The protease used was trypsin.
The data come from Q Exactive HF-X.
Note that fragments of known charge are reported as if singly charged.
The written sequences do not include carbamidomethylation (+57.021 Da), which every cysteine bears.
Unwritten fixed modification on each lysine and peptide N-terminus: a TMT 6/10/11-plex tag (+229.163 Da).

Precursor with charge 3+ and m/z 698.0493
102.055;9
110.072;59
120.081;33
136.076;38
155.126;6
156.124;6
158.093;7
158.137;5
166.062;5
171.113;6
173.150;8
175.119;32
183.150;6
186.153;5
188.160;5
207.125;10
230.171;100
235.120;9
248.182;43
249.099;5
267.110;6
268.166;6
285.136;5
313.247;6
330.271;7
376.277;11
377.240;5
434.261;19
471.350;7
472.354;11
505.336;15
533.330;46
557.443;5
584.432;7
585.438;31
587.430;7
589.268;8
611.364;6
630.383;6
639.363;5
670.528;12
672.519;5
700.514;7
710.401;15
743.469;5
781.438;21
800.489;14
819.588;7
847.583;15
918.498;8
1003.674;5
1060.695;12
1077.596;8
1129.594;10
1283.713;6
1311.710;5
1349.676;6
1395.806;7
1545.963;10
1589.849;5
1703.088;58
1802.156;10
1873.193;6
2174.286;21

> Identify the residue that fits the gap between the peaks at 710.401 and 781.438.
A difference of 71.037 is observed; it matches alanine (A), residue mass 71.037.

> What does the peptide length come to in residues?
The peptide has 18 residues.

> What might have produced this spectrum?
1) FGVPLGYGGPHAAFFAVR (confidence 0.99)

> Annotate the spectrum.
y_1 = 175.119 | y_5 = 639.363 | y_6 = 710.401 | y_7 = 781.438 | y_8 = 918.498 | y_11 = 1129.594 | y_13 = 1349.676 | b_1 = 377.240 | b_2 = 434.261 | b_3 = 533.330 | b_4 = 630.383 | b_5 = 743.469 | b_6 = 800.489 | b_9 = 1077.596 | b_11 = 1311.710 | y_1-17 = 158.093 | a_3 = 505.336 | a_11 = 1283.713 | internal PLG = 268.166 | imm H = 110.072 | imm F = 120.081 | imm Y = 136.076 | intact tag = 230.171